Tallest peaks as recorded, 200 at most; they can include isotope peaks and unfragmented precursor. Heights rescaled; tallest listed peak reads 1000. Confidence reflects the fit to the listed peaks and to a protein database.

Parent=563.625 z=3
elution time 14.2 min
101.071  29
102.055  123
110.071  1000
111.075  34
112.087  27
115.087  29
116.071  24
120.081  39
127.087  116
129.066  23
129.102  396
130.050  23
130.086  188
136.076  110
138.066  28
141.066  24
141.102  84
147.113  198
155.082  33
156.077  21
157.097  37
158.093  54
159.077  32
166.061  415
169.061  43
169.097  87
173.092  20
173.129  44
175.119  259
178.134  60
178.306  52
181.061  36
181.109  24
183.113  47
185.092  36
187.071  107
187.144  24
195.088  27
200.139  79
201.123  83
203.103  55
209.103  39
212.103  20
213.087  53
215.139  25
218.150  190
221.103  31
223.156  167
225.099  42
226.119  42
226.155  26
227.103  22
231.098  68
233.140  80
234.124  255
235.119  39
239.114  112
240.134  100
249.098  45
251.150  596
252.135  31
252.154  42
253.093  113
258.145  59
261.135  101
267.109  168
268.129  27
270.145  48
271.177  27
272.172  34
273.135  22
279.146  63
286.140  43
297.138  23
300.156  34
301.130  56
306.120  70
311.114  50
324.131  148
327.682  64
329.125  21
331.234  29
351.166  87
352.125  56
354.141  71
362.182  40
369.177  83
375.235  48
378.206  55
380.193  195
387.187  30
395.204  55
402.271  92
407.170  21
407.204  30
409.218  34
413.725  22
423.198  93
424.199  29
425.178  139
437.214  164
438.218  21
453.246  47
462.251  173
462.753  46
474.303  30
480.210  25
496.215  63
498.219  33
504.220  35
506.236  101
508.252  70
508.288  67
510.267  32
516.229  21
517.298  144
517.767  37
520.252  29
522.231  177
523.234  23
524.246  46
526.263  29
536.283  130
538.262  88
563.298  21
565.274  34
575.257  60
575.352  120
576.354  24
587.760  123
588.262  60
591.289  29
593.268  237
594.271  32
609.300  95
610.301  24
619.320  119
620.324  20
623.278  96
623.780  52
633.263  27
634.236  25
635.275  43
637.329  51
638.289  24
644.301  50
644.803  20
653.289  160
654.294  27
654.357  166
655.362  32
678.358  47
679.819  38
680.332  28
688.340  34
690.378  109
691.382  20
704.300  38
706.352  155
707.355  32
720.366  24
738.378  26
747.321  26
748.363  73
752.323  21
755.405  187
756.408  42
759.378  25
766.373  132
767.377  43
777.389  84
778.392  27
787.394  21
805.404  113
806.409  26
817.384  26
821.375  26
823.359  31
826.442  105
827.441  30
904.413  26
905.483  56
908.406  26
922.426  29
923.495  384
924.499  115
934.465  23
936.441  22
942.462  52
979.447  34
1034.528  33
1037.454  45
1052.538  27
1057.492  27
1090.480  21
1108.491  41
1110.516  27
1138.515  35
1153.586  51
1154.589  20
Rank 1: IHEGVTEPATHDAIAK
Est. probability: 99%
Mods: none; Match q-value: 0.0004; Protein match: Clathrin heavy chain (O3P69_010725, A0AAW0TFG8); Location: 872-887; Protein's organism: Scylla paramamosain; Neutral mass: 1687.853 Da; Residues the ladder does not order: I1-H2
Identified fragments: imm. E 102.055, imm. H 110.071, imm. H+i 111.075, y1-18 129.102, y1-17 130.086, int(PA-28) 141.102, y1 147.113, int(AT-18) 155.082, int(GV) 157.097, int(EG-28) 159.077, int(EG-18) 169.061, int(PA) 169.097, int(AT) 173.092, int(EG) 187.071, y2-18 200.139, y2-17 201.123, int(TE-28) 203.103, int(TE-18) 213.087, y2 218.150, int(TH-18) 221.103, a2 223.156, int(HD-28) 225.099, int(EP) 227.103, int(TE) 231.098, b2-18 233.140, int(TH) 239.114, int(GVT-18) 240.134, int(HE-18) 249.098, b2 251.150, int(PAT-18) 252.135, b2+i 252.154, int(HD) 253.093, int(GVT) 258.145, int(HE) 267.109, int(EGV-18) 268.129, int(PAT) 270.145, int(EGV) 286.140, int(DAI) 300.156, int(HEG-18) 306.120, int(HEG) 324.131, y6^2 327.682, y3 331.234, int(THD) 354.141, b3-18 362.182, y7^2 378.206, b3 380.193, int(EGVT) 387.187, y4 402.271, int(PATH) 407.204, a4 409.218, y8^2 413.725, int(HEGV) 423.198, int(HEGV)+i 424.199, int(ATHD) 425.178, b4 437.214, b4+i 438.218, y9-18^2 453.246, y9^2 462.251, y9^2+i 462.753, a5 508.288, y5 517.298, y10-18^2 517.767, int(PATHD) 522.231, int(PATHD)+i 523.234, b5 536.283, int(PATHDA) 593.268, int(PATHDA)+i 594.271, b6-18 619.320, b6-18+i 620.324, b6 637.329, b12^2 644.301, b12^2+i 644.803, y6 654.357, y6+i 655.362, b13^2 679.819, y7-17 738.378, b7-18 748.363, y7 755.405, y7+i 756.408, b7 766.373, b7+i 767.377, y8 826.442, y8+i 827.441, y9-18 905.483, y9 923.495, y9+i 924.499, b9 934.465, y10-18 1034.528, y10 1052.538, y11 1153.586, y11+i 1154.589

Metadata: Taxonomy: Scylla paramamosain. Enzyme used for proteolysis: trypsin. Measured on Orbitrap Fusion Lumos (HCD).